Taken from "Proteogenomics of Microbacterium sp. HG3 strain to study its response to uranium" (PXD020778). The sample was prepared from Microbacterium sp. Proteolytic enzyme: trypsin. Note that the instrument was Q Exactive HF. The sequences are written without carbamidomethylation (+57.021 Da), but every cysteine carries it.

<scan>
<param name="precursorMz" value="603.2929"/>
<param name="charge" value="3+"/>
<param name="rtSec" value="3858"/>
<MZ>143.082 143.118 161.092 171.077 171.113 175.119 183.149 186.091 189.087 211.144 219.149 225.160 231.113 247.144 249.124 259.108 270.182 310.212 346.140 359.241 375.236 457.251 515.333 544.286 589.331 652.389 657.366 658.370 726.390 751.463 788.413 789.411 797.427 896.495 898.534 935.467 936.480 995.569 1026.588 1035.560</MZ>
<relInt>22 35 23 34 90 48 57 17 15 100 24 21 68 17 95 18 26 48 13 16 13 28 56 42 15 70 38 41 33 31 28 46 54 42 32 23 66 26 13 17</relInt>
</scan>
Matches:
#1 EFSTDDSGAFVHGVLAR, 90%
Molecular formula: C79H118N22O27
Error: +1.8 ppm
Protein: Transcription antitermination protein NusB (nusB, A0AAJ6ARH0)
Precursor neutral mass: 1806.857 Da
Peak identities: a(2) at 249.124; y(6) at 652.389; y(5) at 515.333; y(1) at 175.119; y(8) at 898.534; y(7) at 751.463; b(2)-H2O at 259.108; y(3) at 359.241; b(3)-H2O at 346.140; y(10) at 1026.588
Likely interfering peptide: VAVFMLSPQGR [z=2] - b(2) at 171.113; b(3) at 270.182; y(4) at 457.251; y(5) at 544.286; y(6) at 657.366; y(7) at 788.413